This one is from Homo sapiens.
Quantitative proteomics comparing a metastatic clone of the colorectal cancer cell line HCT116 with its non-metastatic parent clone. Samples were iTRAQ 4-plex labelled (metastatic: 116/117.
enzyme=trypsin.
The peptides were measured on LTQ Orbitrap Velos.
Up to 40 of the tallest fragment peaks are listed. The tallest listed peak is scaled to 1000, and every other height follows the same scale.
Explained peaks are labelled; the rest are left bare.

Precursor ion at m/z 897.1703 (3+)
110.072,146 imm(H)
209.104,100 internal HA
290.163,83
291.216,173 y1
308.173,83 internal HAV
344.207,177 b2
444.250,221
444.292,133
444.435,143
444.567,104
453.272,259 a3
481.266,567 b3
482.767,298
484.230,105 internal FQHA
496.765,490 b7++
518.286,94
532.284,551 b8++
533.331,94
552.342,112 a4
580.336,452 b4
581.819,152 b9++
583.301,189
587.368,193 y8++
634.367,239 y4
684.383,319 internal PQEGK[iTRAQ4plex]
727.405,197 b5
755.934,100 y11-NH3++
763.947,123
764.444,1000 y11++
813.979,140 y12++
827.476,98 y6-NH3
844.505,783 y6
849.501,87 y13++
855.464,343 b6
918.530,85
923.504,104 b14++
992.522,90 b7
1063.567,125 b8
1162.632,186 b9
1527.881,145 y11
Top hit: [iTRAQ4plex]-AQHVFQHAVPQEGK[iTRAQ4plex]PITNQK[iTRAQ4plex] 0.99
Mods: an iTRAQ 4-plex tag on the N-terminus, an iTRAQ 4-plex tag on K14 and an iTRAQ 4-plex tag on K20
Theoretical neutral mass: 2688.4825 Da
Explained intensity: 83%
Cleavages seen: 12 of 19
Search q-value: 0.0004
Protein match: Bleomycin hydrolase (BLMH, Q13867)
Taxon: Homo sapiens
Observed mass: 2688.489 Da
Residues whose order the peaks leave open: A1-Q2, P10-E12, G13-K14, P15-I16, T17-Q19